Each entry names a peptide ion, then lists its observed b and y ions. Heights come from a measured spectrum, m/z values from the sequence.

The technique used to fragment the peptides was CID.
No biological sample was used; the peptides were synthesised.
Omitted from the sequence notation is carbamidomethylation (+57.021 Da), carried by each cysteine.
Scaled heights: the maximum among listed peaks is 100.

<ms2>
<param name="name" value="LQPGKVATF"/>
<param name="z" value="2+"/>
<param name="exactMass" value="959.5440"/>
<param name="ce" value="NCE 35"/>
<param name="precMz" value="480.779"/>
<masses>719.409 242.150 360.208 166.086 424.237 398.240 795.472 267.134</masses>
<heights>100 45 6 3 3 2 2 1</heights>
<ann>"y7" "b2" "y7++" "y1" "y8++" "b8++" "b8" "y2"</ann>
</ms2>

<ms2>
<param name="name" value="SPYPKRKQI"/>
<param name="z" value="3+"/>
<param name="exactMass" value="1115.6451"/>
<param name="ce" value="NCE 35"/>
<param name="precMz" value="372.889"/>
<masses>466.787 515.314 385.256 493.283 185.092 336.729 348.155 429.253</masses>
<heights>100 73 34 15 13 4 4 4</heights>
<ann>"y7++" "y8++" "y6++" "b8++" "b2" "y5++" "b3" "b7++"</ann>
</ms2>

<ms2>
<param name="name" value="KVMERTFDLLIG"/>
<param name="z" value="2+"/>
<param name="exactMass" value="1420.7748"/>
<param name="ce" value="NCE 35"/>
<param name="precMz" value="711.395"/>
<masses>673.879 617.337 560.795 1007.498 1233.666 1120.582 504.253 1194.619 1293.687 892.471 644.355</masses>
<heights>100 62 15 6 5 4 3 3 3 2 1</heights>
<ann>"b11++" "b10++" "b9++" "b8" "b10" "b9" "b8++" "y10" "y11" "b7" "b5"</ann>
</ms2>

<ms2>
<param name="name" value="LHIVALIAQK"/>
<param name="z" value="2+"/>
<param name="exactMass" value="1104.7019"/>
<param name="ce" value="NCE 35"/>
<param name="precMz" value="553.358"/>
<masses>855.566 251.150 742.482 364.234 496.816 643.414 346.208 463.303 647.424 459.293 534.340 572.377 760.508 959.604 831.545 275.171 480.305 416.276</masses>
<heights>100 71 64 51 42 23 12 11 11 10 10 10 9 5 4 2 2 1</heights>
<ann>"y8" "b2" "y7" "b3" "y9++" "y6" "y3" "b4" "b6" "y4" "b5" "y5" "b7" "b9" "b8" "y2" "b9++" "b8++"</ann>
</ms2>

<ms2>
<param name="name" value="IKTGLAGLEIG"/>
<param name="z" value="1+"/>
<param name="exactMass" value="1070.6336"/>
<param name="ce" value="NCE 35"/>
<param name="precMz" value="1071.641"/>
<masses>996.609 883.525 754.482 584.377 513.340 641.398 830.462 400.255 729.414 958.557 559.309</masses>
<heights>100 48 26 7 6 5 5 2 2 2 1</heights>
<ann>"b10" "b9" "b8" "b6" "b5" "b7" "y9" "b4" "y8" "y10" "y6"</ann>
</ms2>

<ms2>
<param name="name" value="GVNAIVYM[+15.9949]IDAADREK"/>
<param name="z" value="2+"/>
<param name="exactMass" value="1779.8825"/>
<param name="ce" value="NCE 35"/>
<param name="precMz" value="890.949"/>
<masses>689.358 1227.567 1326.636 804.385 532.756 1163.577 432.257 1064.504 917.469 1092.539 342.177 554.330 618.321 812.904 862.438 864.428 455.261 547.283 663.822 717.393 977.512 720.364 817.896 1349.641 1439.720 276.155 755.882 1234.614 1634.784</masses>
<heights>100 70 52 35 30 30 26 26 22 22 17 17 17 17 17 17 13 13 13 13 13 9 9 9 9 4 4 4 4</heights>
<ann>"y6" "y10" "y11" "y7" "y9++" "b11" "y3" "y9" "y8" "b10" "b4" "b6" "y5" "y14++" "y15++" "b8" "b5" "y4" "y11++" "b7" "b9" "y12++" "b15++" "b13" "y12" "y2" "y13++" "b12" "b15"</ann>
</ms2>

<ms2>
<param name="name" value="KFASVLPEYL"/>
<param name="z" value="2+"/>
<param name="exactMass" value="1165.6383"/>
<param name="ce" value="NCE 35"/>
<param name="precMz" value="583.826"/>
<masses>646.392 521.261 518.279 533.308 634.345 872.488 1035.551 295.165 820.445 347.208 424.208 434.240 743.445 436.747 733.413</masses>
<heights>100 95 60 35 34 29 19 13 3 2 2 2 2 1 1</heights>
<ann>"b6" "y4" "b9++" "b5" "y5" "b8" "b9" "y2" "y7" "b3" "y3" "b4" "b7" "b8++" "y6"</ann>
</ms2>

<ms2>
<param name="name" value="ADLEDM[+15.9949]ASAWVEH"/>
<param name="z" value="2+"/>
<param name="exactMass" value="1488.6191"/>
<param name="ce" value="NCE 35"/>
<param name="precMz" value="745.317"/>
<masses>728.336 570.267 1061.436 652.285 799.373 1106.446 641.304 384.188 920.367 946.409 1205.514 1190.478 691.260 544.225 849.329 762.297 429.198 531.221 285.119 300.155 709.798 473.708 400.190 1303.562</masses>
<heights>100 86 78 68 68 66 65 57 34 30 25 22 19 17 17 13 12 11 9 9 6 4 3 2</heights>
<ann>"y6" "y4" "y9" "y11++" "y7" "b10" "y5" "y3" "b9" "y8" "b11" "y10" "b6" "b5" "b8" "b7" "b4" "y9++" "y2" "b3" "y12++" "y8++" "y7++" "y11"</ann>
</ms2>

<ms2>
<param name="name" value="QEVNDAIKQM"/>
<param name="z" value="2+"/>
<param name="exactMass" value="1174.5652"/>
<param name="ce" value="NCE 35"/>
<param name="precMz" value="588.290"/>
<masses>406.212 770.368 278.117 513.764 898.463 519.296 819.403 918.471 705.360 258.108 357.177 524.261 657.284</masses>
<heights>100 30 26 26 22 19 19 15 11 7 7 7 4</heights>
<ann>"y3" "b7" "y2" "b9++" "b8" "y4" "y7" "y8" "y6" "b2" "b3" "y9++" "b6"</ann>
</ms2>

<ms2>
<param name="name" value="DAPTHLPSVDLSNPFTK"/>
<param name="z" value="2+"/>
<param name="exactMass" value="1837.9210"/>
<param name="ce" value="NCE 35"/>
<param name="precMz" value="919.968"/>
<masses>1204.621 862.454 635.315 826.936 727.886 1317.705 806.441 522.231 492.282 1033.495 1347.654 1454.764 617.309 606.325 693.357 846.915 1107.568 1146.579 778.409 796.391 1020.536 1233.611</masses>
<heights>100 39 33 24 21 14 13 7 6 6 5 5 4 2 2 2 2 2 1 1 1 1</heights>
<ann>"y11" "y16++" "b6" "y15++" "y13++" "y12" "y7" "b5" "y4" "b10" "b13" "y13" "b12++" "y5" "y6" "b16++" "y10" "b11" "y14++" "b15++" "y9" "b12"</ann>
</ms2>

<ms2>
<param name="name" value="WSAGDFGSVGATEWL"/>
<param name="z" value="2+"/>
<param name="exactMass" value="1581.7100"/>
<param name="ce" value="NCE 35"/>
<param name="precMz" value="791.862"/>
<masses>907.394 1265.543 676.330 1035.453 775.398 919.452 517.204 318.181 1066.520 548.271 664.273 1136.501 862.430 964.416 721.294 808.326 447.224 619.309 1238.569 1451.623 274.119 1181.547 345.156</masses>
<heights>100 84 78 41 32 32 29 28 28 25 24 20 14 14 13 12 7 7 7 6 2 2 1</heights>
<ann>"b9" "b13" "y6" "b11" "y7" "y9" "b5" "y2" "y10" "y4" "b6" "b12" "y8" "b10" "b7" "b8" "y3" "y5" "y12" "b14" "b2" "y11" "b3"</ann>
</ms2>

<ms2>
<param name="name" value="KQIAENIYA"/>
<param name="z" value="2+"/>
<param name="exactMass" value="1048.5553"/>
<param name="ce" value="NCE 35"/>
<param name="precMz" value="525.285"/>
<masses>480.761 797.452 253.118 399.229 570.325 370.245 680.325 684.367 441.282 960.515 366.202 609.288 793.409</masses>
<heights>100 81 36 10 10 6 5 4 3 3 2 2 2</heights>
<ann>"b8++" "b7" "y2" "b7++" "b5" "b3" "y6" "b6" "b4" "b8" "y3" "y5" "y7"</ann>
</ms2>

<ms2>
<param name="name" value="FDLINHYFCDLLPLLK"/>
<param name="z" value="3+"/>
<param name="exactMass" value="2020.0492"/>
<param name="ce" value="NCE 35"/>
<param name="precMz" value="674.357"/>
<masses>879.984 823.442 766.900 583.418 937.979 470.334 811.529 663.285 971.559 696.502 719.827 486.283 605.771 376.187 776.369 1050.504 263.103 525.756 824.895 881.437 559.818 709.879 489.271 903.436 740.373 1118.628 641.349 260.197 452.222 603.314 1325.562 1210.535 1438.646 1551.730 1281.691</masses>
<heights>100 72 69 46 44 43 40 35 29 24 22 16 16 15 14 14 13 12 12 9 8 8 7 7 5 5 4 3 3 3 3 2 2 2 1</heights>
<ann>"y14++" "y13++" "y12++" "y5" "b15++" "y4" "y7" "b10++" "y8" "y6" "b11++" "y8++" "b9++" "b3" "b12++" "b8" "b2" "b8++" "b13++" "b14++" "y9++" "y11++" "b4" "b7" "b6" "y9" "y10++" "y2" "b7++" "b5" "b10" "b9" "b11" "b12" "y10"</ann>
</ms2>

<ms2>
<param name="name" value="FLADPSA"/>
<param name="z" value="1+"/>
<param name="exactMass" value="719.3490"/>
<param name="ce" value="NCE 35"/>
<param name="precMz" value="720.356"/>
<masses>274.140 447.224 389.167 631.309 261.160 544.277 460.204 332.197 573.288</masses>
<heights>100 84 30 28 17 16 14 6 4</heights>
<ann>"y3" "b4" "y4" "b6" "b2" "b5" "y5" "b3" "y6"</ann>
</ms2>